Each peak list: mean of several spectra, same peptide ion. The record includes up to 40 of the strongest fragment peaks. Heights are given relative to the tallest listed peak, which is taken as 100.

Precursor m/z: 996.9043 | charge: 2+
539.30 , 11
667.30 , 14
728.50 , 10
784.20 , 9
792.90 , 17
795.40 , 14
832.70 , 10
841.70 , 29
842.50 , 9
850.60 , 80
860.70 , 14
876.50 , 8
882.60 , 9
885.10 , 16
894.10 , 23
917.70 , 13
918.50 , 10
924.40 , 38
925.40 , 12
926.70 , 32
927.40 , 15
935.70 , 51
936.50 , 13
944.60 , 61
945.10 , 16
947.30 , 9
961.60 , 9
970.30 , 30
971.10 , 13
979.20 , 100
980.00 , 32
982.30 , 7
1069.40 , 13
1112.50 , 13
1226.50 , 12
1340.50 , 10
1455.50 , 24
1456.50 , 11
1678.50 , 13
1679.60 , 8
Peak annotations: 539.30 [b5] | 667.30 [b6] | 728.50 [b13++] | 792.90 [b14++] | 795.40 [b7] | 850.60 [b15++] | 924.40 [b8] | 925.40 [b8 M+1] | 944.60 [b17++] | 961.60 [y17++] | 982.30 [y9] | 1069.40 [y10] | 1112.50 [b10] | 1226.50 [b11] | 1340.50 [b12] | 1455.50 [b13] | 1456.50 [b13 M+1] | 1678.50 [y15] | 1679.60 [y15 M+1]
Top candidate: AKDSHQQESTNNDEDSTS, 99%
Molecular formula: C75H117N25O39 | Bonds covered: 14 of 17 | Source protein: Proenkephalin-A (Penk, P04094) | Stretches of unproven order: K2-D3, S4-H5, S16-T17

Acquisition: The biological material was derived from Rattus norvegicus. Fragment ions were generated by CID. The fragment scans are low resolution (about ±0.5 m/z).